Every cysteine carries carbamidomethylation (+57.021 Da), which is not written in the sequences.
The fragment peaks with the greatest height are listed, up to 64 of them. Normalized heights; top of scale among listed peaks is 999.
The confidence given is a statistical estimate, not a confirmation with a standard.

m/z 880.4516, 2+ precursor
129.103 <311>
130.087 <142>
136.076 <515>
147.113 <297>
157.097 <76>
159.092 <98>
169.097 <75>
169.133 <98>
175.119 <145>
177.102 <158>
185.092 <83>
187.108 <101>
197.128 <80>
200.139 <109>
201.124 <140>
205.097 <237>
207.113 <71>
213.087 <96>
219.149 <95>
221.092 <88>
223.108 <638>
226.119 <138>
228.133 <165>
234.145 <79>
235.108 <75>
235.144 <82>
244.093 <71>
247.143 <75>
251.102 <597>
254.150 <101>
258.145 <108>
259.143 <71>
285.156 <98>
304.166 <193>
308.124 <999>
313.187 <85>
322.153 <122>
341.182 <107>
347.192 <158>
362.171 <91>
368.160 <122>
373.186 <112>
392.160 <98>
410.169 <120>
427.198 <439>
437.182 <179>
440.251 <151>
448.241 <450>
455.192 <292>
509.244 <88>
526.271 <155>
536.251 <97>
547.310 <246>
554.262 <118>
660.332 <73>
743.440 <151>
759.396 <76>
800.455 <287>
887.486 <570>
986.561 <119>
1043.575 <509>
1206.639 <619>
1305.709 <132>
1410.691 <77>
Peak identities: 147.113 [y_1 +K], 347.192 [y_3 +AE], 448.241 [y_4 +T], 547.310 [y_5 +V], 800.455 [y_8 +GPV], 887.486 [y_9 +S], 986.561 [y_10 +V], 1043.575 [y_11 +G], 1206.639 [y_12 +Y], 1305.709 [y_13 +V], 251.102 [b_2 +SY], 308.124 [b_3 +G], 455.192 [b_4 +F], 554.262 [b_5 +V], 129.103 [y_1-H2O], 130.087 [y_1-NH3], 258.145 [y_2-H2O], 437.182 [b_4-H2O], 536.251 [b_5-H2O], 223.108 [a_2], 427.198 [a_4], 526.271 [a_5], 157.097 [internal-GV], 169.097 [internal-VS-H2O], 169.133 [internal-PV-CO], 177.102 [internal-GF-CO], 187.108 [internal-VS], 197.128 [internal-PV], 201.124 [internal-VT], 205.097 [internal-GF], 219.149 [internal-FV-CO], 221.092 [internal-YG], 247.143 [internal-FV], 254.150 [internal-GPV], 304.166 [internal-GFV], 341.182 [internal-VSGP], 368.160 [internal-YGF], 136.076 [immonium Y]
Likeliest peptide: SYGFVYGVSGPVVTAEK
ID confidence: 99%
PTMs: none
Molecular formula: C82H122N18O25
Error: +3.3 ppm
Explained intensity: 79%
Bond coverage: 12 of 16
From protein: V-type proton ATPase catalytic subunit A (vha-13, Q9XW92)

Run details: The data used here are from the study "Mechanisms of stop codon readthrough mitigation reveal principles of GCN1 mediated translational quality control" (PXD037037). The study covers Caenorhabditis elegans and Homo sapiens. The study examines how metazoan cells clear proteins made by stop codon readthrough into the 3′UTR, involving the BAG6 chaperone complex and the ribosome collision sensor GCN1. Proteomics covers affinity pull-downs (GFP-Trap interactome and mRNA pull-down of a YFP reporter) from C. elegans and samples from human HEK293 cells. Digestion was done with trypsin. Fragmentation: HCD; instrument: Q Exactive HF.